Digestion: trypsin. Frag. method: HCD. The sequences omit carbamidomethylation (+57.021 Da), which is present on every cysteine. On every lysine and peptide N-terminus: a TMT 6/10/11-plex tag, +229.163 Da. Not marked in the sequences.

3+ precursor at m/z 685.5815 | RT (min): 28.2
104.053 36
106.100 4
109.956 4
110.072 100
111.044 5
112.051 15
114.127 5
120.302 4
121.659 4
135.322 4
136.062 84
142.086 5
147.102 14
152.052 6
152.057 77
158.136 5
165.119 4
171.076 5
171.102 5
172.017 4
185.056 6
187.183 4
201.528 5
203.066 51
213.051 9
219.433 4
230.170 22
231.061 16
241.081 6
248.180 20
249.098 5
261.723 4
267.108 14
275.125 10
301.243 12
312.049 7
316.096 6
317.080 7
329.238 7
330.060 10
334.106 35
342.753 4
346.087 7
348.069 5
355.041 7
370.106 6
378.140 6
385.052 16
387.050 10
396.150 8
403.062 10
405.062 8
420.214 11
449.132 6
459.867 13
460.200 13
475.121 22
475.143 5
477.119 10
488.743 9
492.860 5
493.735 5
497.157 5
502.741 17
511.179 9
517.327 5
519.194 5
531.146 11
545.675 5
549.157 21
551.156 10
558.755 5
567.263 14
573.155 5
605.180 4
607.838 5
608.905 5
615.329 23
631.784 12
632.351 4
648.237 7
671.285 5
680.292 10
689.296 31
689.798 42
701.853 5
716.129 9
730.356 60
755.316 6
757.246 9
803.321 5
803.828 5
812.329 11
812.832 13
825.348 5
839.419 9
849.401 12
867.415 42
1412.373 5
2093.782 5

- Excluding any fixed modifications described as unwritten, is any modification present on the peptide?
  The answer is yes: phosphorylation on S14.

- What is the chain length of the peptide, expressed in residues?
  Length: 15 residues.

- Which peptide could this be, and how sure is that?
    VNGDDHHEEDMDMS(ph)D (confidence 0.99)

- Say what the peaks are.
  110.072 immonium H; 730.356 b5; 203.066 y2-H3PO4; 867.415 b6; 689.798 b10++ iso1; 104.053 immonium M; 334.106 y3-H3PO4; 689.296 b10++; 615.329 b4; 230.170 whole tag; 502.741 b7++; 567.263 b8++; 812.832 b12++ iso1; 849.401 b6-H2O; 631.784 b9++; 301.243 a1; 812.329 b12++; 680.292 b10-H2O++; 511.179 internal-HEED; 839.419 a6; 396.150 internal-HEE; 329.238 b1; 449.132 y4-H3PO4; 378.140 internal-HEE-H2O; 803.828 b12-H2O++ iso1; 519.194 internal-DHHE; 803.321 b12-H2O++; 493.735 b7-H2O++; 545.675 y9-H3PO4++

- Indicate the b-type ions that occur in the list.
  b1, b4, b5, b6, b7, b8, b9, b10 and b12.

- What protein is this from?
  Serine/arginine-rich splicing factor 11 (SRSF11, Q05519), residues 470 to 484.

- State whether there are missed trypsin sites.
  None present.